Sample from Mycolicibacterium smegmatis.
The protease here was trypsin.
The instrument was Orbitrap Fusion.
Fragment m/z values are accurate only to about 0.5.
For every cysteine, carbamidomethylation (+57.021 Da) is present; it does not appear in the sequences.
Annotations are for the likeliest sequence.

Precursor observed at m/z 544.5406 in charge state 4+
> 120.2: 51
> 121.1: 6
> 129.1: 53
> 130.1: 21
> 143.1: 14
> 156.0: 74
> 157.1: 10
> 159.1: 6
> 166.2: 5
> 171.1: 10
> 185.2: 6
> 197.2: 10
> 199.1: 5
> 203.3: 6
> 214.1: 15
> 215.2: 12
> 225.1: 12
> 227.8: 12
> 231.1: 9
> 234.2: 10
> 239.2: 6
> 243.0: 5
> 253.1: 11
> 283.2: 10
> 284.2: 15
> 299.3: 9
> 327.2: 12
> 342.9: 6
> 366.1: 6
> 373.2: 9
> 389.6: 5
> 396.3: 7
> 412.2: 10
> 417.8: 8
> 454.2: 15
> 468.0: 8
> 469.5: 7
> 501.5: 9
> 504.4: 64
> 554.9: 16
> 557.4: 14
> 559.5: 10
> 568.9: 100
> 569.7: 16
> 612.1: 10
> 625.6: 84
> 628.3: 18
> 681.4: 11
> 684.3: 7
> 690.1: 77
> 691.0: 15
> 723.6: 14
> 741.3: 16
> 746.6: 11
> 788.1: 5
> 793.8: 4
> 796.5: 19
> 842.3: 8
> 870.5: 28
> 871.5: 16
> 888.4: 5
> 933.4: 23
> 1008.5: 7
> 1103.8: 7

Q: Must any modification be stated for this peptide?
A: Nope.

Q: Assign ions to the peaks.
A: y1 at 156.0, y3 2+ at 199.1, y4 2+ at 227.8, y2 at 284.2, y6 2+ at 342.9, y4 at 454.2, b9 2+ at 504.4, b5 at 557.4, b10 2+ at 568.9, b11 2+ at 625.6, b6 at 628.3, y6 at 684.3, b12 2+ at 690.1, b7 at 741.3, b13 2+ at 746.6, b14-H2O 2+ at 788.1, b8 at 870.5, b8 isotope at 871.5

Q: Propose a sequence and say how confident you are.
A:
  DRLTAAIEHELELTEGIKH (prob. 99%)